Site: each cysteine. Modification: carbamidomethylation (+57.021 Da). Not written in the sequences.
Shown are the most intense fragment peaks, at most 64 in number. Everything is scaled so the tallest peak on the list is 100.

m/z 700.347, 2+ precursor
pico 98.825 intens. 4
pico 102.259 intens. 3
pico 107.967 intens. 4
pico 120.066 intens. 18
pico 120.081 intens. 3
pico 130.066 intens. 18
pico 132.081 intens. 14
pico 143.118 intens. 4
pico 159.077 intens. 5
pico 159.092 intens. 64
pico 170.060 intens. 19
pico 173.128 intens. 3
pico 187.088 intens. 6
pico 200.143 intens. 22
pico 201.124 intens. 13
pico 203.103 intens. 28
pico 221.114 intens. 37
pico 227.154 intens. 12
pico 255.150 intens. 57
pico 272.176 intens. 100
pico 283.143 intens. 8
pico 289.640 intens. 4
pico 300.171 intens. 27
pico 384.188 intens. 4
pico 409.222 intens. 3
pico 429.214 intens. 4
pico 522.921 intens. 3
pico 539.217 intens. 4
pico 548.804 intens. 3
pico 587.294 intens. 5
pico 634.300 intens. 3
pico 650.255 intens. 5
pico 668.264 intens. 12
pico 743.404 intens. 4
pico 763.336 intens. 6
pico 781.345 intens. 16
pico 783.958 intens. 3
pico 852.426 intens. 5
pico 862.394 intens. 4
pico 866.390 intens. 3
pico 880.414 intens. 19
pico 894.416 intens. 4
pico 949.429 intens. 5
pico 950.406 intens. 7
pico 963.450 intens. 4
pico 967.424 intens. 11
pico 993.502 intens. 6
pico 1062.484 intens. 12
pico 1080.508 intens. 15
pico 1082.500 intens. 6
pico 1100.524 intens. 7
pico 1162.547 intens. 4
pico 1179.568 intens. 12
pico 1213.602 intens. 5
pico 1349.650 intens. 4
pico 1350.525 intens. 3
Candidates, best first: {"WLEDQGHTLVTT": "almost certain, 99%"}
Modifications: none; Molecular formula: C62H94N16O21; Calculated mass: 1398.6779 Da; Explained intensity: 54%; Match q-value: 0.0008; Neutral mass: 1398.679 Da; Termini: one end was not made by the enzyme
Fragment annotation: [(120.066, "y(1)"), (159.092, "W immonium"), (173.128, "int. VT-CO"), (201.124, "int. VT"), (203.103, "y(2)-H2O"), (221.114, "y(2)"), (272.176, "a(2)"), (300.171, "b(2)"), (409.222, "int. GHTL"), (429.214, "b(3)"), (866.390, "b(7)"), (949.429, "b(8)-H2O"), (950.406, "b(8)-NH3"), (967.424, "b(8)"), (1080.508, "b(9)"), (1082.500, "y(10)-H2O"), (1100.524, "y(10)"), (1162.547, "b(10)-NH3"), (1179.568, "b(10)"), (1213.602, "y(11)")]

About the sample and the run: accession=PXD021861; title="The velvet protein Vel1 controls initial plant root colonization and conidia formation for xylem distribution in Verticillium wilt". Taxonomy: Verticillium dahliae JR2. The sample: strain: JR2; material: mycelium; medium: potato dextrose medium; time: 72 h growth; extract: GFP-Trap affinity pull-down. Digestion: trypsin. Which instrument? Q Exactive HF. The peak lists were processed by MaxQuant, which moves fragments of known charge to their 1+ m/z.